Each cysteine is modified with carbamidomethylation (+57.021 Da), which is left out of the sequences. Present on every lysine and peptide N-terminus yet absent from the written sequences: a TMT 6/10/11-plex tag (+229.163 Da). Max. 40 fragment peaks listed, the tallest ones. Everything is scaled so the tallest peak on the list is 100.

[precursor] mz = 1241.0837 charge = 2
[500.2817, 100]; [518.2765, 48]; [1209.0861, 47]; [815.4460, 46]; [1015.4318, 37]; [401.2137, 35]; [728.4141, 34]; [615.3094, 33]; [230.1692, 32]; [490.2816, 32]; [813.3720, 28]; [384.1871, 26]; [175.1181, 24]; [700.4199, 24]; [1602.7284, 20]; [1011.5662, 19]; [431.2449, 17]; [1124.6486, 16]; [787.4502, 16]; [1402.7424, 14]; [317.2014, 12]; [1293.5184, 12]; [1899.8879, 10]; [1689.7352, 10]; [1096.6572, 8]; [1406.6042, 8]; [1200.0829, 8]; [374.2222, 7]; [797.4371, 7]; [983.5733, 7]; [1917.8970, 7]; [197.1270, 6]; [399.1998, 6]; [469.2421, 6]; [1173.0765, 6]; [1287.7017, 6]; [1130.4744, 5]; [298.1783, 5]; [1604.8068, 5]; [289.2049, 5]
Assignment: SGGSPLSPVIYDSDM[Oxidation]DDVPER (99%)
Modifications: oxidation on M15
Molecular formula: C102[13C]4H166N25[15N]O40S
Calculated monoisotopic mass: 2480.1580 Da
Precursor error: -2.1 ppm
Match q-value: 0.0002
Residues whose order the peaks leave open: P5-L6, P8-V9, S13-D14, M15-D16, P19-E20
Peak labels:
175.1181  y1
197.1270  int. PV
230.1692  tag ion
289.2049  a1
298.1783  int. SPL
317.2014  b1
374.2222  b2
384.1871  y3-17
401.2137  y3
431.2449  b3
490.2816  a4
500.2817  y4
518.2765  b4
615.3094  y5
700.4199  a6
728.4141  b6
787.4502  a7
797.4371  b7-18
813.3720  y7-64
815.4460  b7
983.5733  a9
1011.5662  b9
1015.4318  y9-64
1096.6572  a10
1124.6486  b10
1209.0861  p-64^2
1287.7017  b11
1293.5184  y11-64
1402.7424  b12
1406.6042  y12-64
1602.7284  y14-64
1604.8068  b14
1899.8879  y17-64
1917.8970  b17-64

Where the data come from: Species in the dataset: Homo sapiens and Mus musculus. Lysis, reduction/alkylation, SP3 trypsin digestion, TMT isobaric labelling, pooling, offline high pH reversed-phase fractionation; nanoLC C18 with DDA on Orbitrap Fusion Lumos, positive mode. Recorded for this sample: method: TMT isobaric labelling, high pH reversed-phase fractionation, nanoLC-MS/MS DDA; fraction: fraction 7. Peptides were generated by digestion with trypsin. Fragmentation method: HCD.